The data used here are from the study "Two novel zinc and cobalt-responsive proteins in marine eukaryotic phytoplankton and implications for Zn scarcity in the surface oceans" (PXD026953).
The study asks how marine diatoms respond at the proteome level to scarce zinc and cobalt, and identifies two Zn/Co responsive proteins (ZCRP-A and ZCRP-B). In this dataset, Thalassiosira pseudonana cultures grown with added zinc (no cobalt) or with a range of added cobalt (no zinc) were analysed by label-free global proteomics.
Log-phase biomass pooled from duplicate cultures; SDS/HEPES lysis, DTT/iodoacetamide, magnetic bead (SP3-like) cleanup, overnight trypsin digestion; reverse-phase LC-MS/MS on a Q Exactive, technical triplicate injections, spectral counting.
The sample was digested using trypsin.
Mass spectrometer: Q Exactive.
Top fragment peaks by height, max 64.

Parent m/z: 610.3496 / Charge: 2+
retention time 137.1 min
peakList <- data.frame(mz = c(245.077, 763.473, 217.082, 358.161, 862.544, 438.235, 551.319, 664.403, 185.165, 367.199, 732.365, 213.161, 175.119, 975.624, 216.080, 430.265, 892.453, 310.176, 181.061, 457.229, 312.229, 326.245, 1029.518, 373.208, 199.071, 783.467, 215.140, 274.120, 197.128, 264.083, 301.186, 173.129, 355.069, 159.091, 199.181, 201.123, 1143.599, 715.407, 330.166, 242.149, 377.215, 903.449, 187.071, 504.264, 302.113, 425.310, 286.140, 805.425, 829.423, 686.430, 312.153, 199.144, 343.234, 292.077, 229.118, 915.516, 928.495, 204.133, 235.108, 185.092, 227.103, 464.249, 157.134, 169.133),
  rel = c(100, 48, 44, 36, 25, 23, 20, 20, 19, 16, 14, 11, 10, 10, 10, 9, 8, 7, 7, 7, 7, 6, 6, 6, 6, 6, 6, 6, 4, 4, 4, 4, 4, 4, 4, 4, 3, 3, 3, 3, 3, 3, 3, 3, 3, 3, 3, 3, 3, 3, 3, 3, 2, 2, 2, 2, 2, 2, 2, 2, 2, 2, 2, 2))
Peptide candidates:
#1 DELVVILAGYK [0.99]
Molecular formula: C57H94N12O17
Theoretical neutral mass: 1218.6860 Da
Share of listed intensity explained: 69%
Bond coverage: 8 of 10
Protein: Rubisco expression protein (cbbX, A0T0U6)
Measured neutral mass: 1218.685 Da
Peak annotations: [(310.176, "y(2)"), (367.199, "y(3)"), (438.235, "y(4)"), (551.319, "y(5)"), (664.403, "y(6)"), (763.473, "y(7)"), (862.544, "y(8)"), (975.624, "y(9)"), (245.077, "b(2)"), (358.161, "b(3)"), (457.229, "b(4)"), (217.082, "a(2)"), (330.166, "a(3)"), (185.165, "internal LV-CO"), (199.144, "internal VV"), (213.161, "internal LV"), (242.149, "internal LAG"), (312.229, "internal LVV"), (326.245, "internal VIL"), (425.310, "internal LVVI")]